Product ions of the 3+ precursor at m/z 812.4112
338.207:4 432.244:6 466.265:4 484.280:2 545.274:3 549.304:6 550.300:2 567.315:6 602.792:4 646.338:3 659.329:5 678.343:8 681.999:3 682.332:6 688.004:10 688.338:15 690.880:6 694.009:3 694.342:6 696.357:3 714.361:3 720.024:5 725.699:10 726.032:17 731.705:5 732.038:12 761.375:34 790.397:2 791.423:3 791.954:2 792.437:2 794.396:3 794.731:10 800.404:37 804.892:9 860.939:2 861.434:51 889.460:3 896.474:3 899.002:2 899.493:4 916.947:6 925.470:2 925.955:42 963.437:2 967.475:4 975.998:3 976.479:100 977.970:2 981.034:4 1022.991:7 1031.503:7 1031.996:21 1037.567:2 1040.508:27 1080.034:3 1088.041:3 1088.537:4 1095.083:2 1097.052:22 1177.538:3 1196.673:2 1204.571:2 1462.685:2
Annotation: 432.24 is y4, 646.34 is y6, 761.38 is y7, 889.46 is y8, 545.27 is y10^2, 1204.57 is y11, 602.79 is y11^2, 659.33 is y12^2, 804.89 is y15^2, 861.43 is y16^2, 925.96 is y17^2, 976.48 is y18^2, 1040.51 is y19^2, 694.01 is y19^3, 1097.05 is y20^2, 731.71 is y20^3, 484.28 is b4, 714.36 is b6, 916.95 is y17-H2O^2, 967.48 is y18-H2O^2, 1031.50 is y19-H2O^2, 1032.00 is y19-NH3^2, 1088.04 is y20-H2O^2, 1088.54 is y20-NH3^2, 338.21 is b3-H2O, 466.27 is b4-H2O, 567.32 is b5-H2O, 696.36 is b6-H2O, 896.47 is b8-H2O, 694.34 is y19^3+i, 732.04 is y20^3+i
First choice: ELLQTELSGFLDAQ(deam)KDVDAVDK
Chance of being right: 95%
Formula: C106H171N25O40; Calculated mass: 2434.2115 Da; Precursor mass error: +0.1 ppm; Cleavages seen: 13 of 21; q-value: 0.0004; Protein: Protein S100-A1 (S100A1, P23297); Residues: 36-57

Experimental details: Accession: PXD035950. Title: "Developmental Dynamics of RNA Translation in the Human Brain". Sample from Homo sapiens. Sample details: material: cerebral cortex; time: adult. The proteins underwent trypsin digestion. Mass spectrometer: LTQ Orbitrap Velos. Fragmentation method: CID.